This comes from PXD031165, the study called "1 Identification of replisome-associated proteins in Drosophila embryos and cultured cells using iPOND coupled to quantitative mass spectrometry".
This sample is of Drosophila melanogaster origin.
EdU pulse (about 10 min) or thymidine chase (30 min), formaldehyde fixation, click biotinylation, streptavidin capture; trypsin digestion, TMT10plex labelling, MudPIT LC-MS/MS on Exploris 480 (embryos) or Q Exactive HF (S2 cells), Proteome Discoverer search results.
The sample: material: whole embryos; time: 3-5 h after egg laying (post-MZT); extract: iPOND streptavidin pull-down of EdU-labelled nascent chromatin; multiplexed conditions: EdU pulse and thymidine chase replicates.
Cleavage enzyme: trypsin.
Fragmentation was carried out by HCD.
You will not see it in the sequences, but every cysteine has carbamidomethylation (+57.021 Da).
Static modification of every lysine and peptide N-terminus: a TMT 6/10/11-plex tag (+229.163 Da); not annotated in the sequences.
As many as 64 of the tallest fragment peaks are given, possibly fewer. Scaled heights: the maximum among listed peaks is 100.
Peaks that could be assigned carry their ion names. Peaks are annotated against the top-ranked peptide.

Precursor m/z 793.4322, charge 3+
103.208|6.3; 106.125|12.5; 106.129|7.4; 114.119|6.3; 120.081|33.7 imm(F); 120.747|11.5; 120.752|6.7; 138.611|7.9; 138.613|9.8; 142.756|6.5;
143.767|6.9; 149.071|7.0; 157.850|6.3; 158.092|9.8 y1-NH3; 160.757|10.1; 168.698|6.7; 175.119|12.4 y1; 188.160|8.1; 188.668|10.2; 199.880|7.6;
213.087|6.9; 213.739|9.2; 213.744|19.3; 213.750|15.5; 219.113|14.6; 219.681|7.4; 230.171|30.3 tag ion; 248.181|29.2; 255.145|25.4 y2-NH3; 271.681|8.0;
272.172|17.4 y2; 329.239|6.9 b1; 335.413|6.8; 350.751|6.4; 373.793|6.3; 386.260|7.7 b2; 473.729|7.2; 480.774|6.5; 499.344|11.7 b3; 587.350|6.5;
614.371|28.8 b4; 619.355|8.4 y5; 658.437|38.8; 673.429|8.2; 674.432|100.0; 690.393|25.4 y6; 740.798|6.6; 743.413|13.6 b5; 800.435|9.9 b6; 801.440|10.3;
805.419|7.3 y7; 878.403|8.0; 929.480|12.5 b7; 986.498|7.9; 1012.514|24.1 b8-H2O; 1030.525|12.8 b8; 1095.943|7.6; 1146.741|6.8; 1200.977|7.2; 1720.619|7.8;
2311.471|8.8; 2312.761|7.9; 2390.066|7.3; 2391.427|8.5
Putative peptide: VGLDEGETVFALIDAFTVPR
Match confidence: 99%
Could also be: none
Calculated mass: 2377.2732 Da
Mass error: +0.7 ppm
Matched intensity: 36%
Bonds covered: 13 of 19
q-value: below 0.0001
From protein: DNA polymerase epsilon subunit 2 (PolE2, Q9VRQ7)